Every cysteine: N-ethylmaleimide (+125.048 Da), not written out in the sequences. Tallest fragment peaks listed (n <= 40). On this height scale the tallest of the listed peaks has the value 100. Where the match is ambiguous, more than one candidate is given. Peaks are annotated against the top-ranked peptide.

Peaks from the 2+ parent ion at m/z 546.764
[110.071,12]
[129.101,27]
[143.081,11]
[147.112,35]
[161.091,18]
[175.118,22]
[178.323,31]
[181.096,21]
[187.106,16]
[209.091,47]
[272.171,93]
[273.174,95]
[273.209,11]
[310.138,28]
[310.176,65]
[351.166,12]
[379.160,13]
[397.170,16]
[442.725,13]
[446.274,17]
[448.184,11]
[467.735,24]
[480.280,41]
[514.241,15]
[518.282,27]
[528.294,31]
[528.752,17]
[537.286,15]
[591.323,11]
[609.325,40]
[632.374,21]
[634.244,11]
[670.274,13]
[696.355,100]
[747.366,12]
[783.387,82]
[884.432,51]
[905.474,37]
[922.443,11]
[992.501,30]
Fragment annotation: 147.112: y1; 310.176: y2; 480.280: y4; 609.325: y5; 696.355: y6; 783.387: y7; 884.432: y8; 442.725: y8 2+; 209.091: b2; 310.138: b3; 397.170: b4; 670.274: b7; 129.101: y1-H2O; 379.160: b4-H2O; 181.096: a2
Suggested sequence: [Glu->pyro-Glu]-EPTSSEGIYK
Match confidence: 75%
Precursor neutral mass: 1091.513 Da

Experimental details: The study covers Yarrowia lipolytica and Rhodotorula toruloides. Sample details: strain: IFO0880; material: cells; method: label-free data-dependent acquisition, Orbitrap Fusion Lumos. Digestion was done with trypsin. Precursors were fragmented using HCD.